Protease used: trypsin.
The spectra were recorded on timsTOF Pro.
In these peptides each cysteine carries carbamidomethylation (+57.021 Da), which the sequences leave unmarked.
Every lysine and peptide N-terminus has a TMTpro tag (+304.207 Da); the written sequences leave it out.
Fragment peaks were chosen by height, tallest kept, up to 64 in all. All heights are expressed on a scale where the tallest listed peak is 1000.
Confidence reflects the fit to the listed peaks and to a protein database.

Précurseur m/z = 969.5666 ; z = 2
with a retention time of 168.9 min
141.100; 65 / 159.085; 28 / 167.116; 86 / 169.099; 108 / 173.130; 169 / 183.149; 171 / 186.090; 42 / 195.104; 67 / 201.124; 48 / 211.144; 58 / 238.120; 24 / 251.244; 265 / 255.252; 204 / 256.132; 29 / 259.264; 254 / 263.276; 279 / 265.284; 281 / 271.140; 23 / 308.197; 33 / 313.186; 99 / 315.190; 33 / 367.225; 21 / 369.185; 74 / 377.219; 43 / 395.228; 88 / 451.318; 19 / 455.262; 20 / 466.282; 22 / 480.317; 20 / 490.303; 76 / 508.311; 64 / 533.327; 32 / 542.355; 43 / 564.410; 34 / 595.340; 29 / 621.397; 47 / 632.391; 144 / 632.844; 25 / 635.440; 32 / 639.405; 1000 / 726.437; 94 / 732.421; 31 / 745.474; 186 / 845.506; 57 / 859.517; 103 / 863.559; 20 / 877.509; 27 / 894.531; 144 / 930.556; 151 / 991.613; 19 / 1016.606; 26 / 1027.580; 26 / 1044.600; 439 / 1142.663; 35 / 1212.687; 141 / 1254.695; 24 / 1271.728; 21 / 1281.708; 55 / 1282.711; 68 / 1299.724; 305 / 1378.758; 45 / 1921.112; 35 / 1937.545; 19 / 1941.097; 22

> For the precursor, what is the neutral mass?
Multiplying (m/z − 1.00728) by 2 gives a neutral mass of 1937.119 Da.

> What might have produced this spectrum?
1) DIVINANPASPPISLL, probability 0.99

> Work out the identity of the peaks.
542.355: y5, 639.405: y6 +P, 726.437: y7 +S, 894.531: y9 +PA, 533.327: b2 +DI, 632.391: b3 +V, 745.474: b4 +I, 859.517: b5 +N, 930.556: b6 +A, 1044.600: b7 +N, 1212.687: b9 +PA, 1299.724: b10 +S, 621.397: y6-H2O, 1027.580: b7-NH3, 1281.708: b10-H2O, 1378.758: b11-H2O, 1016.606: a7, 1271.728: a10, 173.130: int. IS-CO, 183.149: int. PI-CO, 201.124: int. IS, 211.144: int. PI, 308.197: int. PPI, 395.228: int. SPPI, 508.311: int. PPISL, 1282.711: b10-H2O isotope

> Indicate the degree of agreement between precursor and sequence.
From the calculated m/z, 969.5652, an error of +1.5 ppm follows.